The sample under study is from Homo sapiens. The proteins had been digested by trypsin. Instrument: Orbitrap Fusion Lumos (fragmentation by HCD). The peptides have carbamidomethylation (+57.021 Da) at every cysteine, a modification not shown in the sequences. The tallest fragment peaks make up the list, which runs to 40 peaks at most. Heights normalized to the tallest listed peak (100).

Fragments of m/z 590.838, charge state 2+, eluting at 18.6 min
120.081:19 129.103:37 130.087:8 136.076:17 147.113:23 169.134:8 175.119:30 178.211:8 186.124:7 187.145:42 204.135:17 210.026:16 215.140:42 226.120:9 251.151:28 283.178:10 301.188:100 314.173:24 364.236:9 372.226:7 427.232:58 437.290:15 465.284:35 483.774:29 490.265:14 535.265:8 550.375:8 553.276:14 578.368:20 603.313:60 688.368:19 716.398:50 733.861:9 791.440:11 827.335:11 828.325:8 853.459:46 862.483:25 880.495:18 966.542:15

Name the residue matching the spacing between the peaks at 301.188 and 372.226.
They sit 71.038 apart, and that matches alanine (A) (residue mass 71.037).

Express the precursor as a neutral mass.
1179.661 Da, which is the difference m/z − 1.00728 multiplied by 2.

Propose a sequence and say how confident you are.
TLLHLGSSAPGK (very high, 99%)

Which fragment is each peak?
147.113 [y1], 204.135 [y2], 301.188 [y3], 372.226 [y4], 603.313 [y7], 716.398 [y8], 853.459 [y9], 427.232 [y9 2+], 966.542 [y10], 483.774 [y10 2+], 215.140 [b2], 465.284 [b4], 578.368 [b5], 880.495 [b9], 129.103 [y1-H2O], 130.087 [y1-NH3], 186.124 [y2-H2O], 283.178 [y3-H2O], 791.440 [b8-H2O], 862.483 [b9-H2O], 187.145 [a2], 437.290 [a4], 550.375 [a5], 226.120 [APG internal], 251.151 [LH internal], 364.236 [LLH internal]

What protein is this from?
Centrosomal protein of 170 kDa (CEP170, Q5SW79), residues 718 to 729.

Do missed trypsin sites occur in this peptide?
No missed cleavages.

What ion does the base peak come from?
The peak at m/z 301.188 comes from y3, that is, the last 3 residues (PGK), charge 1+.